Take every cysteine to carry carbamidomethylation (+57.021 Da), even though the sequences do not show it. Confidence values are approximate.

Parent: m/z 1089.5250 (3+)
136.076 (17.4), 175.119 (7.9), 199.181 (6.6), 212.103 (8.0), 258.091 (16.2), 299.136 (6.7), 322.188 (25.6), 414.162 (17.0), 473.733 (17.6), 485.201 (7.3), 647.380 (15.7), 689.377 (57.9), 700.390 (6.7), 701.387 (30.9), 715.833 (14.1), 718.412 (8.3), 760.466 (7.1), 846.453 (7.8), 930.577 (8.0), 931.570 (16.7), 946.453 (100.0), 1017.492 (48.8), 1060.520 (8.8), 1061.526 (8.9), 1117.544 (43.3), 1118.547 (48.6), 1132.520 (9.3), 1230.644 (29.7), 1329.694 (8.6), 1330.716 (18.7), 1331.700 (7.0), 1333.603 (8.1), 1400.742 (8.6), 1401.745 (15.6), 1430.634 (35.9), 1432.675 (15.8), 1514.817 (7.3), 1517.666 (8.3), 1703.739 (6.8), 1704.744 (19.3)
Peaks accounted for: y1 = 175.119, y2 = 322.188, y6 = 689.377, y8 = 946.453, y8(2+) = 473.733, y9 = 1017.492, y10 = 1132.520, y12 = 1333.603, y13 = 1430.634, y13(2+) = 715.833, y14 = 1517.666, y16 = 1703.739, b8 = 846.453, y27-18(2+) = 1432.675, b6-18 = 700.390, a2 = 199.181, internal PN = 212.103, internal PC = 258.091, internal SPN = 299.136, internal PNSD = 414.162, internal PNSDA = 485.201, Y immonium = 136.076
Best hit: IISAFWGALGGDVYLGESPNSDAPCPNGVFR, 0.90
PTMs: only the fixed ones; Chemical formula: C147H216N38O45S; From protein: Uncharacterized protein (A0A3Q7FP33); Organism: Solanum lycopersicum; Observed mass: 3265.553 Da

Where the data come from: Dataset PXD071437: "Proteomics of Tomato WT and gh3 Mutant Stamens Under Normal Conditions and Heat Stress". This sample is of Solanum lycopersicum origin. Experimental condition: strain: Micro-Tom; material: stamens from 10 mm floral buds. Proteins were subjected to digestion with trypsin. The mass spectrometer was Q Exactive.